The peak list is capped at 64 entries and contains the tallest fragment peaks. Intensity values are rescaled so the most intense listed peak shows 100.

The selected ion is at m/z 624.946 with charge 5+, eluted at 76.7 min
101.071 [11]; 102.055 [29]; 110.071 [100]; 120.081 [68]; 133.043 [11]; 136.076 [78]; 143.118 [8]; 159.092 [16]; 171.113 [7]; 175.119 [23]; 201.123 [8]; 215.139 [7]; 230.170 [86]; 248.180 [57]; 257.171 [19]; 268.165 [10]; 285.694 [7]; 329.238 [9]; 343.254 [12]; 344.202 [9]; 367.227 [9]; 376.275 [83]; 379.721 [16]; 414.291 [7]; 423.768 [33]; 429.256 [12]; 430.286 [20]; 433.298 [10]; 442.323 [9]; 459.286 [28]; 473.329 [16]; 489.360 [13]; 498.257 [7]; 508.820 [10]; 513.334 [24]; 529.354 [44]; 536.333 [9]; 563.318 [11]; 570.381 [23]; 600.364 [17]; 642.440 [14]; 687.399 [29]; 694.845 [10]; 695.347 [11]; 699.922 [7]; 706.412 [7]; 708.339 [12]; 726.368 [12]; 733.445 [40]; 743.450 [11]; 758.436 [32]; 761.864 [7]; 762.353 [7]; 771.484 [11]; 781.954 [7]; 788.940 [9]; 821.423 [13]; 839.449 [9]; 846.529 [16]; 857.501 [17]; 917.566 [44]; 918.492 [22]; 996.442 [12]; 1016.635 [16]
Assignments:
y1 +R	175.119
y3 +WH	498.257
y5 +VE	726.368
y6 +L	839.449
y12++	761.864
b2 +(+229.16)-SL	430.286
b3 +V	529.354
b4 +I	642.440
b5 +E	771.484
b9++	743.450
Imm-E	102.055
Imm-H	110.071
Imm-Y	136.076
Imm-W	159.092
tag ion	230.170
Candidates, best first: {"(+229.16)-SLVIELDK(+229.16)ELYGPDNHLVEWHR": "90%"}
Modified residues: a TMT 6/10/11-plex tag on the N-terminus and a TMT 6/10/11-plex tag on K8; Chemical formula: C137[13C]8H224N34[15N]2O40; Calculated mass: 3119.6810 Da; Share of listed intensity explained: 35%; Source protein: SWI/SNF related BAF chromatin remodeling complex subunit D2 (SMARCD2, I3KHZ3)
Further peaks fit a co-eluting peptide: (+229.16)-VIQYLAVVASSHK(+229.16) (3+, m/z 625.05): y1 376.275, b2 442.323, y2 513.334, b3 570.381, y3 600.364, y4 687.399, b4 733.445, y5 758.436, b5 846.529, y6 857.501, b6 917.566, b7 1016.635

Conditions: Sample species: Oreochromis niloticus niloticus. The peptides result from digestion with trypsin. Spectra were recorded on Q Exactive using HCD fragmentation.